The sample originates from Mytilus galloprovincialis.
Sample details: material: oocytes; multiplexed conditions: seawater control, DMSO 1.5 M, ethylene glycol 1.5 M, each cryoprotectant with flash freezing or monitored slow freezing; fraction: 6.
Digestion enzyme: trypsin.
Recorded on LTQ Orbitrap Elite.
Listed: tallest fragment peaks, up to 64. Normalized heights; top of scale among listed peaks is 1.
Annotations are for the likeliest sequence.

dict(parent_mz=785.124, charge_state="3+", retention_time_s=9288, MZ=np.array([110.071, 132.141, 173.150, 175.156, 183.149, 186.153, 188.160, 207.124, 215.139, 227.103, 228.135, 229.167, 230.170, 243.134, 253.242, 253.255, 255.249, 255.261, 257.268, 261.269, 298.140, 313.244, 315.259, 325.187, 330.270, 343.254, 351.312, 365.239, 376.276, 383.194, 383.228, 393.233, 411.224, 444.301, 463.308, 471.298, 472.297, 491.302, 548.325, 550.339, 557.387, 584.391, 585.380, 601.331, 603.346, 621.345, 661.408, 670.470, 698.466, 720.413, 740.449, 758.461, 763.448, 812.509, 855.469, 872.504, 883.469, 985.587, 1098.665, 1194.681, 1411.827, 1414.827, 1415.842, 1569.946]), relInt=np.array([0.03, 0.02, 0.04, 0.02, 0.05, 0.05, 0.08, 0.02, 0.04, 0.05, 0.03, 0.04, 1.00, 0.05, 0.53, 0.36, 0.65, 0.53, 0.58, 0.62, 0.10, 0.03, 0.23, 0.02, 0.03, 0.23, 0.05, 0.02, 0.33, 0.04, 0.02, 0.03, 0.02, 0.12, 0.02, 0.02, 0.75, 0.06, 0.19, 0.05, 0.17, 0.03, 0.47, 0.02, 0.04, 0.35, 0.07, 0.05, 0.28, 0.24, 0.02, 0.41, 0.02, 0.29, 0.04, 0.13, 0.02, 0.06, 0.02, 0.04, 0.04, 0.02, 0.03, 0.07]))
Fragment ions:
110.071 immonium H
230.170 whole tag
365.239 a1
376.276 y1
393.233 b1
463.308 y2
550.339 y3
621.345 b3
720.413 b4
763.448 y5
Peptide: [TMT6plex]-YIDVPHIPEAIINVSSK[TMT6plex] [0.90]
Modified residues: a TMT 6/10/11-plex tag on the N-terminus and a TMT 6/10/11-plex tag on K17
Molecular formula: C103[13C]8H179N23[15N]2O30
Calculated mass: 2352.3459 Da
Backbone bonds with an ion: 7 of 16
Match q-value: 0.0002
Species: Mytilus galloprovincialis
Measured neutral mass: 2352.350 Da
Likely also present: [TMT6plex]-IELLNPLGDK[TMT6plex] (2+), giving b2 472.297, y2 491.302, y3 548.325, b3 585.380, y4 661.408, b4 698.466, y5 758.461, b5 812.509, y6 872.504, y7 985.587